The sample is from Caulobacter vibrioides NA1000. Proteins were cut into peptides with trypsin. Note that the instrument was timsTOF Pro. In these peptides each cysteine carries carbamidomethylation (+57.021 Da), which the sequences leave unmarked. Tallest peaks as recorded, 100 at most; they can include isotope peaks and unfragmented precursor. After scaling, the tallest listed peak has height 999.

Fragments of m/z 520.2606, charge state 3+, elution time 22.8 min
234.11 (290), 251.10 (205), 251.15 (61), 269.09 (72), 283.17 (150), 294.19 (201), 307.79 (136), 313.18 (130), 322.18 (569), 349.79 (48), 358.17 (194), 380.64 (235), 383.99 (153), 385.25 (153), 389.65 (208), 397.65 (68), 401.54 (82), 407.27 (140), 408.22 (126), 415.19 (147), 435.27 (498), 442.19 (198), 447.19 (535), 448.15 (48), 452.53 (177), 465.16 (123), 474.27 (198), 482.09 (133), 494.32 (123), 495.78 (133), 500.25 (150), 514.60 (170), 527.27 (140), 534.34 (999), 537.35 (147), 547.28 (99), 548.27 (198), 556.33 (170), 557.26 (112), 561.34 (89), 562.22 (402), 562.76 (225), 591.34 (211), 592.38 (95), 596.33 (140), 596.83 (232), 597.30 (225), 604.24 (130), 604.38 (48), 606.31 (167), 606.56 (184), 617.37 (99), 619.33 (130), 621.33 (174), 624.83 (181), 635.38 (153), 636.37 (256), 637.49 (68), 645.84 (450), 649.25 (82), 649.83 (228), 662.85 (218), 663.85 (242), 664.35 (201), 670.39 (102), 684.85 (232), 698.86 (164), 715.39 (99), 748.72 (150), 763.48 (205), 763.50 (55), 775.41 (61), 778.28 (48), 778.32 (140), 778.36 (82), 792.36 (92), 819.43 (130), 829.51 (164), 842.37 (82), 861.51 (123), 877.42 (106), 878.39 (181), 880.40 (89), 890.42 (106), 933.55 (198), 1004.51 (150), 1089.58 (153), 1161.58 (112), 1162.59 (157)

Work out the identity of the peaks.
562.76: y(10)(2+), 251.15: b(2), 322.18: b(3), 435.27: b(4), 534.34: b(5), 635.38: b(6), 763.48: b(7), 662.85: b(12)(2+), 778.28: y(7)-H2O, 617.37: b(6)-H2O, 596.33: b(11)-H2O(2+), 596.83: b(11)-NH3(2+), 294.19: a(3), 447.19: internal PYGE, 649.25: internal PYGEDS

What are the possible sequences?
LHAIVTKPYGEDSE
Chance of being right: 0.99

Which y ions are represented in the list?
y10.

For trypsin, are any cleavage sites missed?
No missed sites.

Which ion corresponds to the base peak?
It is b(5) at m/z 534.34: the first 5 residues (LHAIV), charge 1+.

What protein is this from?
Two-component response regulator (CCNA_02783, A0A0H3CD37), residues 106 to 119.